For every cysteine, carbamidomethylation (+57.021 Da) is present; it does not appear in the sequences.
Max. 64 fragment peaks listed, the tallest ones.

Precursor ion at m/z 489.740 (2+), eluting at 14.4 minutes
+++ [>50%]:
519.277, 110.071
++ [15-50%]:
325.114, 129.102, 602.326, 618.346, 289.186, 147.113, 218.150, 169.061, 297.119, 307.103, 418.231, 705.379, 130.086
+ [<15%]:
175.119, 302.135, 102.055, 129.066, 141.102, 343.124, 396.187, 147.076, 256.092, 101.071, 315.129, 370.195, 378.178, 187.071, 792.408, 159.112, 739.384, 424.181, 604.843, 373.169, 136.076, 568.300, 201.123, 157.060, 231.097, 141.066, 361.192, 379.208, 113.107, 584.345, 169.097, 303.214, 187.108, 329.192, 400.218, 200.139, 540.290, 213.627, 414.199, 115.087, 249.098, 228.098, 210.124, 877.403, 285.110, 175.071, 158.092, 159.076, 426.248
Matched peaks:
| m/z | ion |
|---|---|
| 147.113 | y1 |
| 218.150 | y2 |
| 289.186 | y3 |
| 418.231 | y4 |
| 519.277 | y5 |
| 618.346 | y6 |
| 705.379 | y7 |
| 792.408 | y8 |
| 187.071 | b2 |
| 129.102 | y1-H2O |
| 130.086 | y1-NH3 |
| 200.139 | y2-H2O |
| 201.123 | y2-NH3 |
| 400.218 | y4-H2O |
| 169.061 | b2-H2O |
| 256.092 | b3-H2O |
| 343.124 | b4-H2O |
| 102.055 | a1 |
| 159.076 | a2 |
| 147.076 | internal-SS-CO |
| 157.060 | internal-SS-H2O |
| 159.112 | internal-SV-CO |
| 169.097 | internal-SV-H2O |
| 175.071 | internal-SS |
| 187.108 | internal-SV |
| 231.097 | internal-TE |
| 302.135 | internal-TEA |
| 373.169 | internal-TEAA |
Best match: EGSSVTEAAK (confidence 99%)
Monoisotopic mass: 977.4666 Da
Intensity explained: 53%
Protein match: Band 4.1-like protein 3 (Epb41l3, Q9WV92)

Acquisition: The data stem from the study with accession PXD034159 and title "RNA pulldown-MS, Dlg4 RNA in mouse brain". Derived from Mus musculus. Conditions of this sample: material: brain lysate; extract: RNA pulldown eluate (biotin elution). Digest: trypsin. Mass spectrometer used: Q Exactive HF.